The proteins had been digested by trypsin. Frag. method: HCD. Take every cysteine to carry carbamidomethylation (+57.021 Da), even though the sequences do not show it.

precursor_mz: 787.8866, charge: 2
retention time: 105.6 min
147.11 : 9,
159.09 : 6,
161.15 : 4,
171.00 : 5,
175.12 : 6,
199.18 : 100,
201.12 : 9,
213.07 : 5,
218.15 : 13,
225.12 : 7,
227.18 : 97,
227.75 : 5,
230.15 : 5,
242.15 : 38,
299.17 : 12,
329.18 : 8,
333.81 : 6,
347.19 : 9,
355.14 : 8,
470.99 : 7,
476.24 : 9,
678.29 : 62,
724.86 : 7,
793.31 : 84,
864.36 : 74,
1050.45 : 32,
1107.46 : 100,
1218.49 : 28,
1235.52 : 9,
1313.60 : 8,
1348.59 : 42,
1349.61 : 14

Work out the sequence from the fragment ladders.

A precursor at m/z 787.8866 with charge 2+ means a neutral mass of 1573.759 Da.

Take water plus a proton (19.018) as the start and read the y series from the C-terminus:
y1 147.11: +128.09 = K
y2 218.15: +71.04 = A
y3 347.19: +129.04 = E
y4 476.24: +129.05 = E
y6 678.29: +202.05 = maybe D + S; order not shown
y7 793.31: +115.02 = tentatively D
y8 864.36: +71.05 = A
y9 1050.45: +186.09 = W
y10 1107.46: +57.01 = G
y11 1235.52: +128.06 = Q
y12 1348.59: +113.07 = L/I
From: last y ion; to: whole peptide (MH+); difference: 226.18 = tentatively L/I + L/I

The steps fix [gap 226.18]LQGWA[gap 115.02][gap 202.05]EEAK, where a mass stands for residues that they leave open. Each L may be isoleucine.

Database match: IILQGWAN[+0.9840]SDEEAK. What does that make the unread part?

226.18 = II (calculated 226.168)
115.02 = N[+0.9840] (calculated 115.027)
202.05 = SD (calculated 202.059)
Its calculated mass is 1573.762 Da, and the precursor gives 1573.759.

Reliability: 99%
Fragment annotation: y_1+ = 147.11, imm(W) = 159.09, a_2+ = 199.18, y_2-NH3+ = 201.12, y_2+ = 218.15, b_2+ = 227.18, internal-LQ = 242.15, internal-LQG = 299.17, y_3-H2O+ = 329.18, y_3+ = 347.19, y_4+ = 476.24, y_6+ = 678.29, y_7+ = 793.31, y_8+ = 864.36, y_9+ = 1050.45, y_10+ = 1107.46, y_11-NH3+ = 1218.49, y_11+ = 1235.52, y_12+ = 1348.59